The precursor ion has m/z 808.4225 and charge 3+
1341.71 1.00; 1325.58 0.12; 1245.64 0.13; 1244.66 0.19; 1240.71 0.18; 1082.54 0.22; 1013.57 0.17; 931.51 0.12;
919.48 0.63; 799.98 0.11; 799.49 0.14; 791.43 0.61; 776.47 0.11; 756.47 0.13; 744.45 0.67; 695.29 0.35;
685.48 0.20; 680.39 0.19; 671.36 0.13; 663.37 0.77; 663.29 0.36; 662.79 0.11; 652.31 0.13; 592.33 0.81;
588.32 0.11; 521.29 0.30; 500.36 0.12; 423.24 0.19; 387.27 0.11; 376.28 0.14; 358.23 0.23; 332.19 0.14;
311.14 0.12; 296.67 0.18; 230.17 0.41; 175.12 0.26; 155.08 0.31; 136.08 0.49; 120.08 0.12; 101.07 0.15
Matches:
1) (+229.16)-QYAAQQYPGSSEQQQLLVR 99%
Precursor error: +0.5 ppm; Share of listed intensity explained: 64%; Bond coverage: 13 of 18; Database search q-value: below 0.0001; Protein match: Acyl-CoA binding domain containing 3 (ACBD3, A0ABI7WT68); Residues: 260-278; Precursor neutral mass: 2422.246 Da; Residues whose order the peaks leave open: G9-S11, E12-Q13, L17-V18
Peak annotations:
101.07,imm Q
136.08,imm Y
155.08,int. PG
175.12,y1
230.17,cleaved tag
358.23,b1
387.27,y3
500.36,y4
521.29,b2
592.33,b3
663.37,b4
671.36,y12²⁺
756.47,y6
791.43,b5
919.48,b6
1013.57,y8
1082.54,b7
1244.66,y11
1341.71,y12

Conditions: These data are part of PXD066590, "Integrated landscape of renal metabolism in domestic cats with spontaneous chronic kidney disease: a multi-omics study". Sample organism: Felis catus. Sample conditions: material: kidney medulla. Proteins were cut into peptides with trypsin. The experiment used Orbitrap Fusion Lumos as its mass spectrometer.